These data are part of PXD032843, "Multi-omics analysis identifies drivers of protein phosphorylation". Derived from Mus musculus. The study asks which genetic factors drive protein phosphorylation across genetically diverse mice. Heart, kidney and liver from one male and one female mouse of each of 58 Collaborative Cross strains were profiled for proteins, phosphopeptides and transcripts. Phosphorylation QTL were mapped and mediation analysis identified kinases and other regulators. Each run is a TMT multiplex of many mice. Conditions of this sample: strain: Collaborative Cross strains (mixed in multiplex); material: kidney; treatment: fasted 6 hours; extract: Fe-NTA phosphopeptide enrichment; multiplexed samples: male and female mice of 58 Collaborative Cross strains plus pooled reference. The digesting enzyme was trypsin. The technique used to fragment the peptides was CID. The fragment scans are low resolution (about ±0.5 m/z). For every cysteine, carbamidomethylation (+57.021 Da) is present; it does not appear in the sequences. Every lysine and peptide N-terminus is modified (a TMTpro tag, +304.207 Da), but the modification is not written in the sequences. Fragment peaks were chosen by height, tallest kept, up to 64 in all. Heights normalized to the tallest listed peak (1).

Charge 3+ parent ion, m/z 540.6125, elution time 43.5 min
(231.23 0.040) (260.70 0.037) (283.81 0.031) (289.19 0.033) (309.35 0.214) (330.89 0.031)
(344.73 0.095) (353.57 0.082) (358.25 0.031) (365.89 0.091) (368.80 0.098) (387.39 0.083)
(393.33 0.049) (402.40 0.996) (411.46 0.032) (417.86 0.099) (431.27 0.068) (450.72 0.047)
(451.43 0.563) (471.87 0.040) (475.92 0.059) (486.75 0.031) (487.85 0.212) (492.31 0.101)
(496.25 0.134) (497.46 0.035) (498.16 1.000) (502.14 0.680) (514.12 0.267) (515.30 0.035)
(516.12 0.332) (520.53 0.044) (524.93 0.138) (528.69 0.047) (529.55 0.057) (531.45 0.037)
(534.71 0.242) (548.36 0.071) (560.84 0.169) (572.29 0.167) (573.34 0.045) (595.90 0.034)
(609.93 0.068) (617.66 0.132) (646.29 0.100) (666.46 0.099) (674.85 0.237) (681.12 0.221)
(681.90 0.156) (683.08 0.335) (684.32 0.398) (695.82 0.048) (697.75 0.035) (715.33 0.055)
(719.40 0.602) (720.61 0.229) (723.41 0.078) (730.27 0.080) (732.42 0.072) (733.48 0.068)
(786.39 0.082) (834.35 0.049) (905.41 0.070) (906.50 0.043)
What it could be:
* RSS[+79.9663]ADFGLLNR: 0.75
* RS[+79.9663]SADFGLLNR: 0.20
From protein: Exocyst complex component 3-like 2 (Exoc3l2, D3YUP5); Location: 98-108; Taxon: Mus musculus; Measured neutral mass: 1618.816 Da
Matched peaks for the first candidate: 289.19 -> y2 | 309.35 -> b3-H3PO4++ | 344.73 -> b4-H3PO4++ | 402.40 -> y3 or b5-H3PO4++ | 417.86 -> y7++ | 451.43 -> b5++ | 475.92 -> b6-H3PO4++ | 487.85 -> y9-H3PO4++ | 524.93 -> b6++ | 534.71 -> prec-H2O+++ | 548.36 -> b2 | 560.84 -> b8-H3PO4++ | 572.29 -> y5 | 573.34 -> y5 isotope | 609.93 -> b8++ | 617.66 -> b9-H3PO4++ | 666.46 -> b9++ | 674.85 -> b10-H3PO4++ | 715.33 -> b3 | 719.40 -> y6 | 723.41 -> b10++ | 786.39 -> b4 | 834.35 -> y7 | 905.41 -> y8 | 906.50 -> y8 isotope